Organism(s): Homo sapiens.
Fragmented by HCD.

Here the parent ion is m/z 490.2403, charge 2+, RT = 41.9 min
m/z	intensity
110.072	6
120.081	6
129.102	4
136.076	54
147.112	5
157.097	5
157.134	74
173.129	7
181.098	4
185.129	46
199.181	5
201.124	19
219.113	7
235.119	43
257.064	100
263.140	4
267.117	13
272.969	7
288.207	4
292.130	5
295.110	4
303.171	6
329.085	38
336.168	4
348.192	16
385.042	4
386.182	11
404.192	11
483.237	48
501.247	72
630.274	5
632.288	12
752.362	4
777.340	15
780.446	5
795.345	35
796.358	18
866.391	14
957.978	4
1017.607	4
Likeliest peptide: LAYMPHTF 0.99
Modifications: none
Molecular formula: C47H66N10O11S
Calculated mass: 978.4633 Da
Mass error: +2.8 ppm
Explained intensity: 65%
Bonds covered: 5 of 7
Taxon: Homo sapiens
Neutral mass: 978.466 Da
Fragment assignments: 110.072 imm H, 120.081 imm F, 136.076 imm Y, 157.134 a2+, 185.129 b2+, 235.119 int(PH), 267.117 int(YM-CO), 295.110 int(YM), 336.168 int(PHT), 348.192 b3+, 386.182 y3-H2O+, 404.192 y3+, 483.237 y4-H2O+, 501.247 y4+, 632.288 y5+, 777.340 y6-H2O+, 795.345 y6+, 866.391 y7+